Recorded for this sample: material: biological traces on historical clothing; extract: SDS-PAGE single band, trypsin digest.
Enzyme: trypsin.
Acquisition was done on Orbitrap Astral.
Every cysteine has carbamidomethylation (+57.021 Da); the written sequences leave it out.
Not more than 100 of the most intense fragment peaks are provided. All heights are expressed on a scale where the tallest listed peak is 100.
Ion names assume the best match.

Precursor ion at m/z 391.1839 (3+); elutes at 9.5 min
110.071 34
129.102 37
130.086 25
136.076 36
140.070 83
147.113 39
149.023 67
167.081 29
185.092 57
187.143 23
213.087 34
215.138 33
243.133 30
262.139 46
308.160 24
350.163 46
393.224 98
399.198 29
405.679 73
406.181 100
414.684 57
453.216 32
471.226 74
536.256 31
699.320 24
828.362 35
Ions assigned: 471.226: y7++, 405.679: y6-H2O++, 414.684: y6++, 350.163: y5++, 262.139: y2, 147.113: y1, 129.102: y1-H2O, 136.076: Y immonium, 828.362: y6, 110.071: H immonium, 213.087: b2-H2O, 215.138: internal TL, 536.256: y4, 243.133: internal LE, 399.198: y3, 130.086: y1-NH3, 699.320: y5, 187.143: internal TL-CO
Top candidate: ETLEYHHDK
Assignment confidence: 0.99
Theoretical neutral mass: 1170.5306 Da | Mass error: -0.6 ppm | Share of listed intensity explained: 59% | Cleavages seen: 7 of 8 | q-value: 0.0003 | Observed mass: 1170.530 Da | Order not shown by the fragments: E1-T2